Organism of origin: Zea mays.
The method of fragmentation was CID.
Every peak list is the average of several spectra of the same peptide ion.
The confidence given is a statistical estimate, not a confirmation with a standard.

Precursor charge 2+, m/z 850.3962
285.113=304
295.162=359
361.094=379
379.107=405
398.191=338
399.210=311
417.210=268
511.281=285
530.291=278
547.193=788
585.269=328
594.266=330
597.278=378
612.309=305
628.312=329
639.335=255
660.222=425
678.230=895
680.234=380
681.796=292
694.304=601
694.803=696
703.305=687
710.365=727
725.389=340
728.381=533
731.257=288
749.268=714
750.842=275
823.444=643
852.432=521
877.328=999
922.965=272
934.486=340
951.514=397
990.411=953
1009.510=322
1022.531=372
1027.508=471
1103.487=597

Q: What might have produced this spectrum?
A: MSC[Carbamidomethyl]PAMAQLLSNTLY (secure, 99%)

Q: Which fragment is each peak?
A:
ion	m/z
y2	295.162
b3-H2O	361.094
b3	379.107
b5	547.193
y5	597.278
internal-PAMAQL	612.309
b6-H2O	660.222
b6	678.230
y6	710.365
b7-H2O	731.257
b7	749.268
y7	823.444
b8	877.328
y8-NH3	934.486
y8	951.514
b9	990.411
y9	1022.531
b10	1103.487

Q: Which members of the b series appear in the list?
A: b3, b5, b6, b7, b8, b9 and b10.

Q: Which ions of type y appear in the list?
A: y2, y5, y6, y7, y8 and y9.

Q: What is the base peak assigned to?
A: m/z 877.328: b8, the first 8 residues (MSCPAMAQ), charge 1+.

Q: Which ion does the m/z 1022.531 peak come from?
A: It is y9 at m/z 1022.531: the last 9 residues (AQLLSNTLY), charge 1+.